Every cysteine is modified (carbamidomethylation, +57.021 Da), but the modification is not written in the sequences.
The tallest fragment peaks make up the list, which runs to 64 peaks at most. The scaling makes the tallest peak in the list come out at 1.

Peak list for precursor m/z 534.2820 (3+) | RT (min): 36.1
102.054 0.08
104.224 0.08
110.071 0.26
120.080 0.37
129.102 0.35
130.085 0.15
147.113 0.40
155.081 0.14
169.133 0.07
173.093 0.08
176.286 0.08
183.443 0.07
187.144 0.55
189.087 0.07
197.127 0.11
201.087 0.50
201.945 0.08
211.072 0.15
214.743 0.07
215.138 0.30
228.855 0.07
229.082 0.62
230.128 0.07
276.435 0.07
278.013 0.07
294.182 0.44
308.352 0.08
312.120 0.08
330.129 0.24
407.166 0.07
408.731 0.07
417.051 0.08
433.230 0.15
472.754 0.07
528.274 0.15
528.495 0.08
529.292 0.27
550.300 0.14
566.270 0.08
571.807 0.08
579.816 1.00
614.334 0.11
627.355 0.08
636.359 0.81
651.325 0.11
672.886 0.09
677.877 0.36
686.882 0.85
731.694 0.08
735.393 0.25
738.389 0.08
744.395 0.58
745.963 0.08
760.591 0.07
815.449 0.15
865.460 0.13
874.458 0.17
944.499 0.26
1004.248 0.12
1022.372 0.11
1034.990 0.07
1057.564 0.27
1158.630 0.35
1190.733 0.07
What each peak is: y1 +K = 147.113, y2 +F = 294.182, y6 = 815.449, y7 +E = 944.499, y7²⁺ = 472.754, y8²⁺ +L = 529.292, y9 +T = 1158.630, y9²⁺ = 579.816, y10²⁺ +L = 636.359, y11²⁺ +T = 686.882, y12²⁺ +D = 744.395, b2 +(+42.01)-AD = 229.082, b3 +T = 330.129, y1-H2O = 129.102, y1-NH3 = 130.085, y10-H2O²⁺ = 627.355, y11-H2O²⁺ = 677.877, y12-H2O²⁺ = 735.393, b2-H2O = 211.072, b3-H2O = 312.120, a2 = 201.087, precursor-H2O³⁺ = 528.274, int(TL-CO) = 187.144, int(TL-H2O) = 197.127, int(TL) = 215.138, imm(E) = 102.054, imm(H) = 110.071, imm(F) = 120.080
Possible sequences: {"(+42.01)-ADTLTLEERVHFK": "99%"}
Modified residues: acetylation on the N-terminus; Matched intensity: 74%; Protein match: Septin-9 (SEPTIN9, Q9UHD8); Protein's organism: Homo sapiens; Neutral mass: 1599.824 Da

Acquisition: Sampled organism(s): Homo sapiens. The digestion used trypsin. Precursor fragmentation: HCD.